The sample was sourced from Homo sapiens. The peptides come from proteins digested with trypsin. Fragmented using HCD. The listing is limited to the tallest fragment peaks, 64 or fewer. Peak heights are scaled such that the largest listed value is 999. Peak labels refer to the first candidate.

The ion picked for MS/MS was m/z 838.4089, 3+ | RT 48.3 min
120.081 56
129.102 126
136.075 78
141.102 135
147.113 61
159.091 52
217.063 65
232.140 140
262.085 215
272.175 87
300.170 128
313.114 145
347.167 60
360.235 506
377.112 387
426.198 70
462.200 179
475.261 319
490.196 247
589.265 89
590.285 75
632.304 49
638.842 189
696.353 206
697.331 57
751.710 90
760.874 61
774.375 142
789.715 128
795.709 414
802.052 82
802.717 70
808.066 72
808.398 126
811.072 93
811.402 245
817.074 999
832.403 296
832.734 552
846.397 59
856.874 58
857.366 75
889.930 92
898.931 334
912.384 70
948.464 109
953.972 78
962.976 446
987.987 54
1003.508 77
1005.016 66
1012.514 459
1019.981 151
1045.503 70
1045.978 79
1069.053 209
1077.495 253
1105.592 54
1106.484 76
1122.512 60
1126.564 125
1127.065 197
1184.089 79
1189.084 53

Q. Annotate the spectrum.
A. 120.081 = imm F; 129.102 = y1-H2O; 147.113 = y1; 262.085 = b2; 313.114 = b3-CH4SO; 360.235 = y3; 377.112 = b3; 426.198 = b4-CH4SO; 462.200 = a4; 475.261 = y4; 490.196 = b4; 589.265 = b5; 590.285 = y5; 638.842 = y11 2+; 696.353 = y12 2+; 697.331 = b11 2+; 760.874 = y13 2+; 817.074 = precursor-CH4SO 3+; 832.403 = precursor-H2O 3+; 832.734 = precursor-NH3 3+; 846.397 = b7; 889.930 = y15-H2O 2+; 898.931 = y15 2+; 962.976 = y16 2+; 1003.508 = y17-H2O 2+; 1012.514 = y17 2+; 1019.981 = b17 2+; 1069.053 = y18 2+; 1077.495 = b18 2+; 1122.512 = b9; 1126.564 = y19 2+; 1127.065 = y19 2+ M+1

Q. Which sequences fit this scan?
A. M[+15.9949]NDIVKEFEDRGFVQVDDGRK - very strong, 99%

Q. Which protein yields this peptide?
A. Arginine--tRNA ligase, cytoplasmic (RARS1, P54136), residues 342 to 362.

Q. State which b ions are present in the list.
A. b2, b3, b4, b5, b7, b9, b11, b17 and b18.

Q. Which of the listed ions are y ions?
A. y1, y3, y4, y5, y11, y12, y13, y15, y16, y17, y18 and y19.